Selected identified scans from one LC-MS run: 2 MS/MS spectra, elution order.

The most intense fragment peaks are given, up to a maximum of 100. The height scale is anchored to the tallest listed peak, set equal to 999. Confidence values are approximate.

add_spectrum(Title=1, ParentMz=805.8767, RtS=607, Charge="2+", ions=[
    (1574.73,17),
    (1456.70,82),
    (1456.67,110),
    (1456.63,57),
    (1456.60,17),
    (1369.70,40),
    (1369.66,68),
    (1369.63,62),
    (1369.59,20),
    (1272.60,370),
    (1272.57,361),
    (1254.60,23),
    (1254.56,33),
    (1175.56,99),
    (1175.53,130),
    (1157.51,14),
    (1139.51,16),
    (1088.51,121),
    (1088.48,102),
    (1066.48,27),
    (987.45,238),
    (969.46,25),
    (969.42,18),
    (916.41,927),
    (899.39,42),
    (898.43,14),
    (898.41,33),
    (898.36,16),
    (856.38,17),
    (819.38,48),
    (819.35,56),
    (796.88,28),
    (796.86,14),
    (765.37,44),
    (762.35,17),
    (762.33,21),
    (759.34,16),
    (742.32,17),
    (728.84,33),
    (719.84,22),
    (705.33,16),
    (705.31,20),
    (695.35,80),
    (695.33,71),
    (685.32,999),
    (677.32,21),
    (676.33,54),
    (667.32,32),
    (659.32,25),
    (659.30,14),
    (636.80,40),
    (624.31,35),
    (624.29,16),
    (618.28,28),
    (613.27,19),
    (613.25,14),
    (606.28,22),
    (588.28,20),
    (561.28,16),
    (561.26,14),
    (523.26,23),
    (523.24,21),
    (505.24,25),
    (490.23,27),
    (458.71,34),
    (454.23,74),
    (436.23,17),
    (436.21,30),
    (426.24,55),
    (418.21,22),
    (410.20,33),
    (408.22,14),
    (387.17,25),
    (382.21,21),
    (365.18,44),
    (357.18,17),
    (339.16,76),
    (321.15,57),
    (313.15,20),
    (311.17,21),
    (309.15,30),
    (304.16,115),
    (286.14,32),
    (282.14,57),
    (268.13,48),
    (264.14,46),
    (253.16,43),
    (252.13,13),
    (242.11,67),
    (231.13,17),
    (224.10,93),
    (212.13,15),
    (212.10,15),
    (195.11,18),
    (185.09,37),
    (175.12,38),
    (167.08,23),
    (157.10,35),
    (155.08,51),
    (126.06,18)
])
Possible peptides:
1. GPSPPSTAPGGSGAGEER (confidence 0.99)
Share of listed intensity explained: 72%
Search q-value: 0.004
Measured neutral mass: 1609.739 Da
Annotation:
  175.12 y1
  304.16 y2
  490.23 y4
  561.26 y5
  618.28 y6
  705.31 y7
  762.33 y8
  819.35 y9
  916.41 y10
  458.71 y10^2+
  987.45 y11
  1088.51 y12
  1175.53 y13
  588.28 y13^2+
  1272.57 y14
  636.80 y14^2+
  1369.63 y15
  685.32 y15^2+
  1456.67 y16
  728.84 y16^2+
  155.08 b2
  242.11 b3
  339.16 b4
  436.21 b5
  523.24 b6
  624.31 b7
  695.33 b8
  898.41 y10-H2O
  899.39 y10-NH3
  969.46 y11-H2O
  1157.51 y13-H2O
  1254.56 y14-H2O
  676.33 y15-H2O^2+
  719.84 y16-H2O^2+
  224.10 b3-H2O
  321.15 b4-H2O
  418.21 b5-H2O
  505.24 b6-H2O
  606.28 b7-H2O
  677.32 b8-H2O
  311.17 a4
  408.22 a5
  796.86 precursor-H2O^2+
  157.10 int PS-CO
  167.08 int PS-H2O
  185.09 int PS
  195.11 int PP
  212.10 int PGG
  264.14 int PSP-H2O
  268.13 int PST-H2O
  282.14 int PSP
  286.14 int PST
  357.18 int PSTA
  454.23 int PPSTA

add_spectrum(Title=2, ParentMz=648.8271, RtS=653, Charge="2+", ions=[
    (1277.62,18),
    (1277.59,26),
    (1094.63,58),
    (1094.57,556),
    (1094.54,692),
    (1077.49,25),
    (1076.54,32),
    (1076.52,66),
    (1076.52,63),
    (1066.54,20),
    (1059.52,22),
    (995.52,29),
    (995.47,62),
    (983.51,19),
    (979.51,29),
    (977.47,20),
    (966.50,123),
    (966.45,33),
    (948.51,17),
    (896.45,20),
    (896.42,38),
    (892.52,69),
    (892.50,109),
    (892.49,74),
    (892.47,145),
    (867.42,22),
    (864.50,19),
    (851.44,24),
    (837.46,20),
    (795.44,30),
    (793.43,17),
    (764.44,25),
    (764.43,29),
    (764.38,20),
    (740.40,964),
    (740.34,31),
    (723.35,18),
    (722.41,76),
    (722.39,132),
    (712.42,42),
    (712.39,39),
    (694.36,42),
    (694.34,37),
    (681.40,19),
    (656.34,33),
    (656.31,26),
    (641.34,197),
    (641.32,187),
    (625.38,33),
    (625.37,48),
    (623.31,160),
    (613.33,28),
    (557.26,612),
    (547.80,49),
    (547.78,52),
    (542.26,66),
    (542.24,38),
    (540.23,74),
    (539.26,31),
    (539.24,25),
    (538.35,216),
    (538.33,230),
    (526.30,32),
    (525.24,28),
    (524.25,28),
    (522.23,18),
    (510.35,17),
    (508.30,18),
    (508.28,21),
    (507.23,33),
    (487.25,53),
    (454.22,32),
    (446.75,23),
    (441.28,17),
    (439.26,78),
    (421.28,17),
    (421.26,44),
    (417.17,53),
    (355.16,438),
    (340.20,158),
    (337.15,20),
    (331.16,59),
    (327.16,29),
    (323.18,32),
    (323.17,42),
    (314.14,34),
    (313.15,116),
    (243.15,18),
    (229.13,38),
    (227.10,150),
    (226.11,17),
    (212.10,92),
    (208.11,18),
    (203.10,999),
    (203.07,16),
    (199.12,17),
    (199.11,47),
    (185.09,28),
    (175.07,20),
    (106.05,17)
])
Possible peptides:
1. DSPNKVVPEQPS (confidence 0.98)
Share of listed intensity explained: 72%
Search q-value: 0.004
Measured neutral mass: 1295.640 Da
Annotation:
  106.05 y1
  203.10 y2
  331.16 y3
  557.26 y5
  656.34 y6
  1094.57 y10
  547.80 y10^2+
  203.07 b2
  542.26 b5
  641.32 b6
  740.40 b7
  837.46 b8
  966.50 b9
  1094.54 b10
  547.78 b10^2+
  185.09 y2-H2O
  313.15 y3-H2O
  314.14 y3-NH3
  539.24 y5-H2O
  540.23 y5-NH3
  979.51 y9-H2O
  524.25 b5-H2O
  525.24 b5-NH3
  623.31 b6-H2O
  722.39 b7-H2O
  948.51 b9-H2O
  1076.54 b10-H2O
  539.26 b10-NH3^2+
  175.07 a2
  613.33 a6
  199.11 int PE-CO
  212.10 int PN
  227.10 int PE
  243.15 int NK
  337.15 int PEQ-H2O
  340.20 int PNK
  355.16 int PEQ
  439.26 int PNKV
  441.28 int NKVV
  538.35 int PNKVV

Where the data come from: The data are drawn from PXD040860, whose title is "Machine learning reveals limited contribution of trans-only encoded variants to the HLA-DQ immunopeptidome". Sample origin: Homo sapiens. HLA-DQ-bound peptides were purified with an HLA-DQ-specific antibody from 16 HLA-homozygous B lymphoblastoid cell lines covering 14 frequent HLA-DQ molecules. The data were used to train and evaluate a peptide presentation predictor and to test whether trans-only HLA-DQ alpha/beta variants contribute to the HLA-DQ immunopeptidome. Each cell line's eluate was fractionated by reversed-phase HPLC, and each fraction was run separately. These are peptides measured without any protease digest. MS/MS acquired on TripleTOF 5600.